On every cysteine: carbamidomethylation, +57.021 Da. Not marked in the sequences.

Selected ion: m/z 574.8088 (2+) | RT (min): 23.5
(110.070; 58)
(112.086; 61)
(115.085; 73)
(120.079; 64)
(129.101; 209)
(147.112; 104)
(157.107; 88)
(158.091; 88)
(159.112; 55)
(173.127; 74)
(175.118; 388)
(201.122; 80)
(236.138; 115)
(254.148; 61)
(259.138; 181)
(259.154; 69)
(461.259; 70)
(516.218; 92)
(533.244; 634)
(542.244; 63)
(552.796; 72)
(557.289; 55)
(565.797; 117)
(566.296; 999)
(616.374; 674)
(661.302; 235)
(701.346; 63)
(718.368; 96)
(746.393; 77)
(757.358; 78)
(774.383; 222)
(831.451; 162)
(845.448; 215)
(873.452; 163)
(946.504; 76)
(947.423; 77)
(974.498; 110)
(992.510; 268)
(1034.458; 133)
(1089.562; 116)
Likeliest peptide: RFNDQLVTR - 99%
Elemental formula: C49H81N17O15 | Calculated mass: 1147.6098 Da | Error: -5.9 ppm | Intensity explained: 73% | Source protein: Small ribosomal subunit protein uS7 (rpsG, A5FMY4) | Protein positions: 16-24 | Taxon: Flavobacterium johnsoniae | Neutral mass: 1147.603 Da | Termini: one end was not made by the enzyme | Order not shown by the fragments: N3-D4
Labelled peaks: 112.086 immonium R-NH3, 120.079 immonium F, 157.107 y(1)-H2O, 158.091 y(1)-NH3, 173.127 int. VT-CO, 175.118 y(1), 201.122 int. VT, 259.138 y(2)-NH3, 516.218 b(4)-NH3, 533.244 b(4), 566.296 precursor-NH3^2, 616.374 y(5), 661.302 b(5), 746.393 a(6), 757.358 b(6)-NH3, 774.383 b(6), 845.448 y(7), 873.452 b(7), 946.504 a(8), 974.498 b(8), 992.510 y(8)

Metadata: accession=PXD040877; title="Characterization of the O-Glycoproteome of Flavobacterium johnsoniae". The sample is from Flavobacterium johnsoniae UW101. Sample details: strain: UW101; material: soluble fraction; extract: SDS-PAGE gel bands, trypsin digest. Digestion: trypsin. Recorded on Orbitrap Fusion Lumos.